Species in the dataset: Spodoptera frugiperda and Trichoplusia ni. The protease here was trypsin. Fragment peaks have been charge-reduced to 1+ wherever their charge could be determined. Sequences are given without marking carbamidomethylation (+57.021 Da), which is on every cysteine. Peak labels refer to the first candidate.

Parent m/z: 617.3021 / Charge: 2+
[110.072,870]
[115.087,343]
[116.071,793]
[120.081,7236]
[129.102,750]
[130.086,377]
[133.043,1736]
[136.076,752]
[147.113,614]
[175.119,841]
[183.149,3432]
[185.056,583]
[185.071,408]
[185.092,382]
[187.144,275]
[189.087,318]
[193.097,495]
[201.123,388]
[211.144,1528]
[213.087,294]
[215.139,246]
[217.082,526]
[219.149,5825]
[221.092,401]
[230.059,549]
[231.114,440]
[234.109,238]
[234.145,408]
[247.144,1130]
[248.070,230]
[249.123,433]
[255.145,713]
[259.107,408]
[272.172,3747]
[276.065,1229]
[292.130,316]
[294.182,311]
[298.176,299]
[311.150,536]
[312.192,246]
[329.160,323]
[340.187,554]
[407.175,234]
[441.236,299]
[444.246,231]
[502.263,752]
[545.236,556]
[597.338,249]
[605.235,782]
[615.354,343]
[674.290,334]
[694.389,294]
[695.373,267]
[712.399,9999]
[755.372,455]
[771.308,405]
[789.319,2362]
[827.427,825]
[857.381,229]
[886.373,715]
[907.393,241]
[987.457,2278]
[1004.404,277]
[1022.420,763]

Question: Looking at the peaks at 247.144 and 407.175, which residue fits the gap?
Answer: They sit 160.031 apart, and that matches cysteine (C) with carbamidomethylation (residue mass 160.031).

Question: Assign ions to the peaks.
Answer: [(175.12, "y1 +R"), (272.17, "y2 +P"), (502.26, "y4 +TE"), (712.40, "y6 +PL"), (827.43, "y7 +D"), (987.46, "y8 +C"), (247.14, "b2 +FV"), (407.18, "b3 +C"), (255.15, "y2-NH3"), (597.34, "y5-H2O"), (694.39, "y6-H2O"), (695.37, "y6-NH3"), (219.15, "a2"), (183.15, "int(PL-CO)"), (185.09, "int(DP-CO)"), (187.14, "int(LT-CO)"), (211.14, "int(PL)"), (213.09, "int(DP)"), (215.14, "int(LT)"), (248.07, "int(CD-CO)"), (276.07, "int(CD)"), (294.18, "int(PLT-H2O)"), (312.19, "int(PLT)"), (441.24, "int(PLTE)"), (120.08, "F immonium"), (133.04, "C(cam) immonium")]

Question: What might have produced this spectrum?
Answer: FVCDPLTEPR
ID confidence: confident